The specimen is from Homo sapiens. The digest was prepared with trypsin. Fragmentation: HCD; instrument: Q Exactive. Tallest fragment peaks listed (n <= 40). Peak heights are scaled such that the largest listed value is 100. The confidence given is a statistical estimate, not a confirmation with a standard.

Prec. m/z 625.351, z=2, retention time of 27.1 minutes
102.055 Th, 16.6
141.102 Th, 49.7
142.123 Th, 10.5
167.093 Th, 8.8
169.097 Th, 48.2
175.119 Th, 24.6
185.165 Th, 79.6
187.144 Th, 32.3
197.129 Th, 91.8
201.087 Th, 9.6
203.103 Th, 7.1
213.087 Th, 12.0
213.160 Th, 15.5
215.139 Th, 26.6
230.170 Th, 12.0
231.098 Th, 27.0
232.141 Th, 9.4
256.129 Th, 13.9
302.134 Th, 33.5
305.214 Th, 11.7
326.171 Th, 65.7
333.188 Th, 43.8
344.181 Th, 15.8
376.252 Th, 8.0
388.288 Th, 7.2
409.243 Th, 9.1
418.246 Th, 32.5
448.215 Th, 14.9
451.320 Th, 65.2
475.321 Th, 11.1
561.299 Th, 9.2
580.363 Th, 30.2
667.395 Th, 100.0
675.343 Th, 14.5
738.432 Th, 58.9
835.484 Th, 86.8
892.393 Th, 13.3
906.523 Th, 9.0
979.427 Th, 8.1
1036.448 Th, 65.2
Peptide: ITEAPASEK[TMTpro]
Confidence: 0.99
Competing matches: none
Modified residues: a TMTpro tag on K9 | Formula: C48[13C]7H93N11[15N]2O19 | Monoisotopic mass: 1248.6886 Da | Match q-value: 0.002 | Protein: High mobility group nucleosome-binding domain-containing protein 5 (HMGN5, P82970) | Protein positions: 87-95 | Order not fixed by the main ion series: I1-T2
Labelled peaks: 102.055: Imm-E, 141.102: int. AP-CO, 169.097: int. AP, 187.144: a2, 197.129: b2-H2O, 201.087: int. EA, 203.103: int. TE-CO, 213.087: int. TE-H2O, 215.139: b2, 231.098: int. TE, 256.129: int. PAS, 302.134: int. TEA, 305.214: cleaved tag, 326.171: b3-H2O, 344.181: b3, 409.243: y5-H2O²⁺, 418.246: y5²⁺, 451.320: y1, 580.363: y2, 667.395: y3, 738.432: y4, 835.484: y5, 906.523: y6